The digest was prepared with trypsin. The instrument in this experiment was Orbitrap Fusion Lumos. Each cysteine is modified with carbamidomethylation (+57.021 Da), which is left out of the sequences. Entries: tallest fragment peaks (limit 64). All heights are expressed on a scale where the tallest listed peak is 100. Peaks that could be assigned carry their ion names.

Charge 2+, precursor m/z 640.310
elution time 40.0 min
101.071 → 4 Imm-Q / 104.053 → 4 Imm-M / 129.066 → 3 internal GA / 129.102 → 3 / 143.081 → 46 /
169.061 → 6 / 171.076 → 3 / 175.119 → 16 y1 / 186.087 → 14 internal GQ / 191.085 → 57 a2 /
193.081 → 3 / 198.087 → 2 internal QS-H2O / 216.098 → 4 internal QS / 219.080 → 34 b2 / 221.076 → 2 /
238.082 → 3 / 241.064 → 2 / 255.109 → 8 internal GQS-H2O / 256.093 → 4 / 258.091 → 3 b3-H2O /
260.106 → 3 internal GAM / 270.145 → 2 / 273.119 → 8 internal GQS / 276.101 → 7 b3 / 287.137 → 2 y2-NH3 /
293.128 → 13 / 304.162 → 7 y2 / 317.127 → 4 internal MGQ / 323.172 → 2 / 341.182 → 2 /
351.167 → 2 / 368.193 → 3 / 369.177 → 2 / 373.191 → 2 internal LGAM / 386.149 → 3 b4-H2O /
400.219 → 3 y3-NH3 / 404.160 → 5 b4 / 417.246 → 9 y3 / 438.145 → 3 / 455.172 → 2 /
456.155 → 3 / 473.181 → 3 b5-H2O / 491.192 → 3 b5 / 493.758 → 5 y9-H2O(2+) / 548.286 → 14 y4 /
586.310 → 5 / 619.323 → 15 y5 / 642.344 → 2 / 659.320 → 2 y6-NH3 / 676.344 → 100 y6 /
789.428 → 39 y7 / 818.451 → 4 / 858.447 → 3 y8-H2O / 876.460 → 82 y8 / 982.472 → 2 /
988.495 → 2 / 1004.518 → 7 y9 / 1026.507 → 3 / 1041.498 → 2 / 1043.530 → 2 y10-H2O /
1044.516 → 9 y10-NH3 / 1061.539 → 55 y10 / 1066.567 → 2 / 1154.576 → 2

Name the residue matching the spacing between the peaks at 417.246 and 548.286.
Measured gap 131.040 versus residue mass 131.040: a match to methionine (M).

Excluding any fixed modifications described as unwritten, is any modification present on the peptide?
None to report.

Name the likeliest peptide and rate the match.
SMGQSLGAMLER (99%)

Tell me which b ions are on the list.
b2, b3, b4 and b5.